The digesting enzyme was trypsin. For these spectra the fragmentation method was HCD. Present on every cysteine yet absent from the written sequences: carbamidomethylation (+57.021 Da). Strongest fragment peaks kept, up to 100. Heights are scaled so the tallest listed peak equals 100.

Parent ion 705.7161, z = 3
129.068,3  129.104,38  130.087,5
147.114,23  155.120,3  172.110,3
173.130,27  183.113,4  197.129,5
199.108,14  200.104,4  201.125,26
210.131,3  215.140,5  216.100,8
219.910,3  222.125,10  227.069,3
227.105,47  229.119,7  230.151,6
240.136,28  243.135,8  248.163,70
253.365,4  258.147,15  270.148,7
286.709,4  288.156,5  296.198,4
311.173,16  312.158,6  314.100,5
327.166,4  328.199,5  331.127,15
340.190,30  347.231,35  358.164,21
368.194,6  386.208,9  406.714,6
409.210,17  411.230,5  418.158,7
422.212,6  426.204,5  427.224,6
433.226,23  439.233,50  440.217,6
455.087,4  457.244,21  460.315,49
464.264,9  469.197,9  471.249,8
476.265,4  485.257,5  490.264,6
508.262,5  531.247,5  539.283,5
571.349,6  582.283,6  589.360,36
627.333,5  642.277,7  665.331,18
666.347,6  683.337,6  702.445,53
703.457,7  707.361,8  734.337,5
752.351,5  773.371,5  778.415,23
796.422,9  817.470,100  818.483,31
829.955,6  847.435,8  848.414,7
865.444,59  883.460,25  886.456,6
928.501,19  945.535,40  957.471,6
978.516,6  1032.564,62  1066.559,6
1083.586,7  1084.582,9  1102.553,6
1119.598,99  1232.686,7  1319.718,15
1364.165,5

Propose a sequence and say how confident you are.
* EKQAPELSLSSQDLELVTK (very strong, 99%)

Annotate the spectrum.
y7 817.470; y10 1119.598; y2 248.163; y9 1032.564; b8-H2O 865.444; y6 702.445; b4-H2O 439.233; y4 460.315; PE internal 227.105; y8 945.535; y1-H2O 129.104; y5 589.360; y3 347.231; PEL internal 340.190; b2-H2O 240.136; LS-CO internal 173.130; LS internal 201.125; b8 883.460; b8-H2O 2+ 433.226; b7-H2O 778.415; y1 147.114; b4 457.244; DLE internal 358.164; y8-NH3 928.501; b6-H2O 665.331; b2 258.147; y12 1319.718; SQD internal 331.127; PE-CO internal 199.108; b10 M+1 1084.582; b3 386.208; y8-H2O 2+ 464.264; b7 796.422; DLEL internal 471.249; b13 2+ 707.361; EL internal 243.135; SQ internal 216.100; DL internal 229.119; SSQD internal 418.158; y11 1232.686; SLS-H2O internal 270.148; b10 1083.586; y15 2+ 829.955; PELS internal 427.224; a2 230.151; b9-NH3 2+ 490.264; b4-NH3 440.217; b6 683.337; b3-H2O 368.194; b10-NH3 1066.559; y5-H2O 571.349; KQA internal 328.199; y1-NH3 130.087; EL-CO internal 215.140; SLS internal 288.156; APEL internal 411.230; QAPE internal 426.204; LS-H2O internal 183.113; QA internal 200.104; QA-CO internal 172.110

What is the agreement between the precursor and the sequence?
The mass error is +7.5 ppm, as the calculated m/z is 705.7108.

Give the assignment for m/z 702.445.
m/z 702.445 represents y6, namely the last 6 residues (LELVTK), charge 1+.